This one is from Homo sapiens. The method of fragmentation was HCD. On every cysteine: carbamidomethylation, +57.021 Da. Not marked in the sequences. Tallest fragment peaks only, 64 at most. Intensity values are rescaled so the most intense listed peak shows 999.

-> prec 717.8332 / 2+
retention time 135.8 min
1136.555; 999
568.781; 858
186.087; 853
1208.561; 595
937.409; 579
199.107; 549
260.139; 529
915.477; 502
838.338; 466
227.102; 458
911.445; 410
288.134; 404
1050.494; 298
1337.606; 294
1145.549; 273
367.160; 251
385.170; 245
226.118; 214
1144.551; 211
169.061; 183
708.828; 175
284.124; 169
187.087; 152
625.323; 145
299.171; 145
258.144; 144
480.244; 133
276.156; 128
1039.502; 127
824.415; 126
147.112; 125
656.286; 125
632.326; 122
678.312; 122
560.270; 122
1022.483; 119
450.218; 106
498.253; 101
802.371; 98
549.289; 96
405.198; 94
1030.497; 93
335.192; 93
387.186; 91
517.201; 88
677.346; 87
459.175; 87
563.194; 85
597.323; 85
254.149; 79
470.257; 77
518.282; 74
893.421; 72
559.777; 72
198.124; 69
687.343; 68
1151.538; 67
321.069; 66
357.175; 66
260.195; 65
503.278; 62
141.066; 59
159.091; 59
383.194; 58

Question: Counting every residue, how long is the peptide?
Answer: It has 12 residues.

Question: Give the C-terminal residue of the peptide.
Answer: Lysine, written K.

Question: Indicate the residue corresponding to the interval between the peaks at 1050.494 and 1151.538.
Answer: Gap 101.044: threonine (T), residue mass 101.048.

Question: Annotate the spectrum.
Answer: 147.112 is y1 | 276.156 is y2 | 405.198 is y3 | 518.282 is y4 | 678.312 is y5 | 838.338 is y6 | 937.409 is y7 | 1050.494 is y8 | 1151.538 is y9 | 1208.561 is y10 | 1337.606 is y11 | 227.102 is b2 | 284.124 is b3 | 385.170 is b4 | 498.253 is b5 | 597.323 is b6 | 258.144 is y2-H2O | 387.186 is y3-H2O | 367.160 is b4-H2O | 480.244 is b5-H2O | 199.107 is a2 | 357.175 is a4 | 470.257 is a5 | 708.828 is prec-H2O²⁺ | 563.194 is internal CCLE

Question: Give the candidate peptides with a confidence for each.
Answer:
- PEGTIVCCLEEK | 99%